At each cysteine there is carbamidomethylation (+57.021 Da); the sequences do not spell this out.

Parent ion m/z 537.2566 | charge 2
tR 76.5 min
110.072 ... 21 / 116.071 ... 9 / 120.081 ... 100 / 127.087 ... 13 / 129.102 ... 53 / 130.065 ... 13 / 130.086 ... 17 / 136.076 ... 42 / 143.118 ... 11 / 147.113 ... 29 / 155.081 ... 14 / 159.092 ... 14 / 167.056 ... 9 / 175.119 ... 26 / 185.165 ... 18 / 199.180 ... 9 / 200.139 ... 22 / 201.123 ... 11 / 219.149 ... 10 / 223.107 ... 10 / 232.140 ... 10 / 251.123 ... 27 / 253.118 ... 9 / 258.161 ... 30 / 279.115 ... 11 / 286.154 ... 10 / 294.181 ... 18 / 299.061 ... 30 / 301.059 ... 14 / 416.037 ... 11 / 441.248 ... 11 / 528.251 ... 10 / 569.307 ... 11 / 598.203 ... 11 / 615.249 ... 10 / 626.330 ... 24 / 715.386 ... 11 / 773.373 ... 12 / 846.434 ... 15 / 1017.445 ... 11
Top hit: QGDFGGAFFK
How sure: secure
Alternatives: none found
PTMs: none
Chemical formula: C51H68N12O14
Monoisotopic mass: 1072.4978 Da
Mass error: +0.8 ppm
Explained intensity: 38%
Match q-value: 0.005
From protein: PLC-beta PH domain-containing protein (GEV33_011169, A0A8J6HCN0)
Neutral mass: 1072.499 Da
Matched peaks: y(1)+ at 147.113; y(2)+ at 294.181; y(3)+ at 441.248; y(5)+ at 569.307; y(6)+ at 626.330; y(1)-H2O+ at 129.102; y(1)-NH3+ at 130.086; b(7)-H2O+ at 615.249; prec-H2O++ at 528.251; imm(F) at 120.081

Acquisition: Sample origin: Tenebrio molitor. Sample conditions: material: ovary; time: 1 days post-eclosion. The proteins underwent trypsin digestion. Measured on Q Exactive HF (HCD).